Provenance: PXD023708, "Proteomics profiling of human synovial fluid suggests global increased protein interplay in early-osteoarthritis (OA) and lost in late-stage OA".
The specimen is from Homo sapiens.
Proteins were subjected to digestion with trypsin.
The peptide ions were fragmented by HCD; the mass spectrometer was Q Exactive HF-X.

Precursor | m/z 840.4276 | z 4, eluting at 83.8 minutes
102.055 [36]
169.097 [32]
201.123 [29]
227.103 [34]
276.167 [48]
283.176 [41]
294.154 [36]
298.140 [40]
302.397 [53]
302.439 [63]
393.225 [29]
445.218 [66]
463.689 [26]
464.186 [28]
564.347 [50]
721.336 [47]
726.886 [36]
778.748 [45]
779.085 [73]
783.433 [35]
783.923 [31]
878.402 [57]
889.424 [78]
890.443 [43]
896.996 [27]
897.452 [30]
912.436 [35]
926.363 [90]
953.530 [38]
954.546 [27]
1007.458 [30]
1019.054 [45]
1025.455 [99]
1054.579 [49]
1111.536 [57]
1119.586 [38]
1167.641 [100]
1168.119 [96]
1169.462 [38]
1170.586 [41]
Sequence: VH[+57.0215]VSEEGTEPEAMLQVLGPKPALPAGTEDTAK
How sure: unlikely
Fragment annotation:
| m/z | ion |
|---|---|
| 721.336 | y7 |
| 889.424 | y9 |
| 445.218 | y9++ |
| 1170.586 | y12 |
| 726.886 | y15++ |
| 783.433 | y16++ |
| 896.996 | y18++ |
| 953.530 | y19++ |
| 1019.054 | y20++ |
| 1054.579 | y21++ |
| 1167.641 | y23++ |
| 778.748 | y23+++ |
| 294.154 | b2 |
| 393.225 | b3 |
| 1025.455 | b9 |
| 201.123 | y2-NH3 |
| 878.402 | b8-H2O |
| 1007.458 | b9-H2O |
| 169.097 | int. PA |
| 227.103 | int. EP |
| 283.176 | int. GPK |
| 298.140 | int. PEA |
| 102.055 | E immonium |
| 779.085 | y23+++ iso1 |